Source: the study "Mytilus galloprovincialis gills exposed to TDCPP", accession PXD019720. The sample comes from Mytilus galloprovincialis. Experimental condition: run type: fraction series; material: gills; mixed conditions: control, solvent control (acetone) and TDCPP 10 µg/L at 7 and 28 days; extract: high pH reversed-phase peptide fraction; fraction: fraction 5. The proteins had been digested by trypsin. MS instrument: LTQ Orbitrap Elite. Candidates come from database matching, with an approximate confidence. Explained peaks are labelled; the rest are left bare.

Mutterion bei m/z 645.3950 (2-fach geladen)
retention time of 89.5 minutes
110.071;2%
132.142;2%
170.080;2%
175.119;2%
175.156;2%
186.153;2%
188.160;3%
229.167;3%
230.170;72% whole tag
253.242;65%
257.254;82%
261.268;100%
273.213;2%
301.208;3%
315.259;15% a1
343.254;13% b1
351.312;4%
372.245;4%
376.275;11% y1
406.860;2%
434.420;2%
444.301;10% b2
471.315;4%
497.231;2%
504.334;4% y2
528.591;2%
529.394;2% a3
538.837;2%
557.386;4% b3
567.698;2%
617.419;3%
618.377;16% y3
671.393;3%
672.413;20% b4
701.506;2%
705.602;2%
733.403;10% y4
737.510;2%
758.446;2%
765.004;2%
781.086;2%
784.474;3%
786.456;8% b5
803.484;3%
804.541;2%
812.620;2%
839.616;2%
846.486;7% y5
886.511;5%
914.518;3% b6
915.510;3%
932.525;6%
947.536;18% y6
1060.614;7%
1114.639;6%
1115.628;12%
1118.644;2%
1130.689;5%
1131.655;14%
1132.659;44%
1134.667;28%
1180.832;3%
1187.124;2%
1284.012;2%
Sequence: (tmt)-ITLDNQK(tmt) - 99%
Modifications: a TMT 6/10/11-plex tag on the N-terminus and a TMT 6/10/11-plex tag on K7
Monoisotopic mass: 1288.7756 Da
Explained intensity: 32%
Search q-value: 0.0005
Precursor neutral mass: 1288.775 Da
Probably co-isolated: (tmt)-AAVAELQK(tmt) (2+), giving b2 at 372.25; b3 at 471.32; y3 at 617.42; b5 at 671.39; b6 at 784.47